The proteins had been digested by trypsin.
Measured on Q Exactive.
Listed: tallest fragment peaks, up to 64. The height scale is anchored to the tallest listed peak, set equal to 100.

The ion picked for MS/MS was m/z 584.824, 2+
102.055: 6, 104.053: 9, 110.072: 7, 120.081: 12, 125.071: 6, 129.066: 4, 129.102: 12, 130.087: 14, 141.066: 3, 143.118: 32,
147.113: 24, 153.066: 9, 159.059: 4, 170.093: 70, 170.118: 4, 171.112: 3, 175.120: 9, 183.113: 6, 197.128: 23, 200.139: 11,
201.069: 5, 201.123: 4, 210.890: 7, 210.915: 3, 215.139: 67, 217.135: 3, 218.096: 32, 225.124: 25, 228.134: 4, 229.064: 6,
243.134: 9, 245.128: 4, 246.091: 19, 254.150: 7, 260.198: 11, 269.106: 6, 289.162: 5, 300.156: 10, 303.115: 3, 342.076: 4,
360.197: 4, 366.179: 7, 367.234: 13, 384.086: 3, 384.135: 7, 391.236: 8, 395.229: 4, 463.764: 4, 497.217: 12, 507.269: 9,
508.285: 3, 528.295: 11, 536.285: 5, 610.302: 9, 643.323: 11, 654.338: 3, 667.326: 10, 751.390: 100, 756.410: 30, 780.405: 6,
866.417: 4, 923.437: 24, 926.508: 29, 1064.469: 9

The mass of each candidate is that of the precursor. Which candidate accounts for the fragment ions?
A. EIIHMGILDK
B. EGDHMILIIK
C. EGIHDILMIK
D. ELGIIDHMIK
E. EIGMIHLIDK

D
The b and y ions that match come to 4 for A, 2 for B, 4 for C, 10 for D and 5 for E.

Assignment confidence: 99%
Marked peaks: a1 102.055; imm(M) 104.053; imm(H) 110.072; y1-H2O 129.102; y1-NH3 130.087; y1 147.113; a2 215.139; b2-H2O 225.124; b2 243.134; y2 260.198; b3 300.156; IDH internal 366.179; DHM internal 384.135; y3 391.236; b4-H2O 395.229; y8²⁺ 463.764; IDHM internal 497.217; y4 528.295; y5 643.323; y6 756.410; y8 926.508